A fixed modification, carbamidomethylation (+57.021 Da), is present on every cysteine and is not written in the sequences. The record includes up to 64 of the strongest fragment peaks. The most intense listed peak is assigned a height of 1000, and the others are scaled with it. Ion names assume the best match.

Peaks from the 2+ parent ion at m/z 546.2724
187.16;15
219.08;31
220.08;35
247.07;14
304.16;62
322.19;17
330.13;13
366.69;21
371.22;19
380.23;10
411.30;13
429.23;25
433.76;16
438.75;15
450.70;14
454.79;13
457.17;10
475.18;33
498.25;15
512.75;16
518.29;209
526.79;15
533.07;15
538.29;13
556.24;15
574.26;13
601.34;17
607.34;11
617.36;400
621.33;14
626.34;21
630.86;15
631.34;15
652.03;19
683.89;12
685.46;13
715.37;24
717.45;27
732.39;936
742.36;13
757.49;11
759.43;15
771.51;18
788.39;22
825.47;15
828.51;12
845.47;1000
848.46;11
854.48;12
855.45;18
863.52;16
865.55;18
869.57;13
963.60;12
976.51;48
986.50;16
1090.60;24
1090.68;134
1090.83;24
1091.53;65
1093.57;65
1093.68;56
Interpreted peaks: y2 +ER = 304.16 | y3 +K(+86.04) = 518.29 | y4 +V = 617.36 | y5 +D = 732.39 | y5(2+) = 366.69 | y6 +L = 845.47 | y7 +M = 976.51 | b2 +DM = 247.07 | b4 +LD = 475.18 | b5 +V = 574.26 | b6 +K(+86.04) = 788.39 | y5-NH3 = 715.37 | b4-H2O = 457.17 | b5-H2O = 556.24 | b7-NH3(2+) = 450.70 | a2 = 219.08 | p = 1091.53 | DVK(+86.04) internal = 429.23
Sequence: DMLDVK(+86.04)ER
Probability correct: 90%
Alternatives: -
Mods: hydroxyisobutyrylation on K6
Formula: C45H78N12O17S
Calculated monoisotopic mass: 1090.5329 Da
Explained intensity: 76%
Bond coverage: 6 of 7
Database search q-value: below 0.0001
Order taken from the database: E7-R8

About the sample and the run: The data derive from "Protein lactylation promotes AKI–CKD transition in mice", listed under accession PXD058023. Organism(s): Mus musculus. The sample: material: kidney. Protease: trypsin. Run on timsTOF Pro. Where isotope peaks gave a fragment's charge, it was converted to its singly charged m/z.